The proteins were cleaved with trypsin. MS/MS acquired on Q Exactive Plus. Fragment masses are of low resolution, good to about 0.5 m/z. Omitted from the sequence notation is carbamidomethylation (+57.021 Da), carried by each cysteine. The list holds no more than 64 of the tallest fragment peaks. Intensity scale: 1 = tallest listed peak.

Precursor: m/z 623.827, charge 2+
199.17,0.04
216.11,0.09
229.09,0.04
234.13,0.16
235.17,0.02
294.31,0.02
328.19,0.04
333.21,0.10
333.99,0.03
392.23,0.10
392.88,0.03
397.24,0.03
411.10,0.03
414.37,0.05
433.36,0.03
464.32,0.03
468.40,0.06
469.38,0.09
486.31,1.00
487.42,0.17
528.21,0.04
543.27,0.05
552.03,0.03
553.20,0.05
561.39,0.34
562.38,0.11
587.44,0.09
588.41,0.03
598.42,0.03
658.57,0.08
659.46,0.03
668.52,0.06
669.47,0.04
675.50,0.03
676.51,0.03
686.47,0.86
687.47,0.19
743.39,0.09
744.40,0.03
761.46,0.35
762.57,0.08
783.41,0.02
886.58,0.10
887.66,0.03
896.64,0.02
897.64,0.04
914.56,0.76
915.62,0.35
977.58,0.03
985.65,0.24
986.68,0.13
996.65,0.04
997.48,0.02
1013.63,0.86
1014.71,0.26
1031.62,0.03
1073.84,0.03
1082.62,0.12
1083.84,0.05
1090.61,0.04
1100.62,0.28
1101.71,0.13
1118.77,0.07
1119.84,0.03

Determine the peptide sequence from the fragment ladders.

The neutral mass of the precursor (m/z 623.827, 2+) is 1245.639 Da.

y series, read from the C-terminus, beginning at water plus a proton (19.018):
y2 234.13: +215.11 = possibly K/Q + S, or N + T
y3 333.21: +99.08 = V
y4 464.32: +131.11 = M
y5 561.39: +97.07 = P
y7 761.46: +200.07 = possibly A + E, or L/I + S, or T + V
y9 977.58: +216.12 = possibly D + T, or E + S
y10 1090.61: +113.03 = L/I
From the last y ion to the intact peptide (MH+): 156.04 = R

b series, reading in from the N-terminus, initial value a proton (1.007):
b? 486.31: +485.30 = an unassigned stretch
b? 686.47: +200.16 = possibly A + E, or L/I + S, or T + V
b? 783.41: +96.94 = P
b? 914.56: +131.15 = M
b? 1013.63: +99.07 = V
b? 1100.62: +86.99 = S
Delta mass, final b ion to full peptide (MH+ minus water): 128.02 = K/Q

Partial sequence: RL<gap 216.12><gap 200.16>PMVS(K/Q). Each L may be isoleucine.

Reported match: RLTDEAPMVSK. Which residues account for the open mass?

TD accounts for the 216.12 gap (calc. 216.075).
EA accounts for the 200.16 gap (calc. 200.080).
Peptide mass: 1245.639 Da (calculated).

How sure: 99%
Fragment assignments:
- 234.13: y2
- 333.21: y3
- 464.32: y4
- 561.39: y5
- 761.46: y7
- 977.58: y9
- 1090.61: y10
- 486.31: b4
- 686.47: b6
- 783.41: b7
- 392.23: b7++
- 914.56: b8
- 1013.63: b9
- 1100.62: b10
- 216.11: y2-H2O
- 543.27: y5-H2O
- 743.39: y7-H2O
- 468.40: b4-H2O
- 469.38: b4-NH3
- 598.42: b5-NH3
- 668.52: b6-H2O
- 896.64: b8-H2O
- 996.65: b9-NH3
- 1082.62: b10-H2O
- 587.44: a5
- 487.42: b4 isotope
- 562.38: y5 isotope
- 687.47: b6 isotope
- 762.57: y7 isotope
- 915.62: b8 isotope
- 997.48: b9-NH3 isotope
- 1014.71: b9 isotope
- 1101.71: b10 isotope